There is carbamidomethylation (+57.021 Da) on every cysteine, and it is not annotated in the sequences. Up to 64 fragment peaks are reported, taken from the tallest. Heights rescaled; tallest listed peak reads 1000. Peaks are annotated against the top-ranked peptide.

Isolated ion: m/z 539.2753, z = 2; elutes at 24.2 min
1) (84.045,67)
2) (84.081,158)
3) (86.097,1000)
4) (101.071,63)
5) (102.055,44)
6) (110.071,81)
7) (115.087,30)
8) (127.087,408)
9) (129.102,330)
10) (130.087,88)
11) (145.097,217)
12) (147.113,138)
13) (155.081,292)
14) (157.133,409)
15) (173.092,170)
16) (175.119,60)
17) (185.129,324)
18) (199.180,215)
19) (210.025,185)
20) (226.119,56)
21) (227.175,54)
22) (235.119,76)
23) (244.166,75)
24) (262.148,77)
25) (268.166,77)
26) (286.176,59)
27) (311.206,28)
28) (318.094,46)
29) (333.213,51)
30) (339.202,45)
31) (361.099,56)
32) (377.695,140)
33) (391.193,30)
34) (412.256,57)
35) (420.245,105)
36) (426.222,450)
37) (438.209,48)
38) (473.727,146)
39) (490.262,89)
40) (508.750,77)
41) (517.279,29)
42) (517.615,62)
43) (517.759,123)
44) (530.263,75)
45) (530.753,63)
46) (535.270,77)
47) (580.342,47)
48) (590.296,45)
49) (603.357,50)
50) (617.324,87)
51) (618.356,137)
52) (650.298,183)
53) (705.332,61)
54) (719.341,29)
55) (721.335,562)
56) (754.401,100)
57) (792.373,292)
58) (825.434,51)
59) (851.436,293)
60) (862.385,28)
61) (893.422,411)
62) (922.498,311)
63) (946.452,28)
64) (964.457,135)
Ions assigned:
y1 +K	147.113
y3 +SV	333.213
y4 +S	420.245
y5 +D	535.270
y6 +D	650.298
y7 +A	721.335
y8 +A	792.373
y9 +T	893.422
y10 +A	964.457
b2 +LA	185.129
b3 +T	286.176
y1-H2O	129.102
y1-NH3	130.087
y9-H2O(2+)	438.209
y10-H2O	946.452
y10-H2O(2+)	473.727
b3-H2O	268.166
b4-H2O	339.202
a2	157.133
int. AT-CO	145.097
int. AT-H2O	155.081
int. AT	173.092
int. DDS	318.094
Imm-K-NH3	84.081
Imm-L/I	86.097
Suggested sequence: LATAADDSSVK (99%)
PTMs: none
Molecular formula: C44H76N12O19
Theoretical neutral mass: 1076.5350 Da
Intensity explained: 57%
Source protein: Pre-mRNA-processing factor 19 (PRPF19, Q9UMS4)
Location: 407-417
Species: Homo sapiens
Neutral mass: 1076.536 Da
Order not shown by the fragments: S9-V10

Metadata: In terms of species, the sample is from Homo sapiens. Sample conditions: material: lung tissue; clinical group: lung adenocarcinoma tumor; method: nanoLC-MS/MS, Q Exactive Plus, data-dependent, label-free. These are HCD spectra.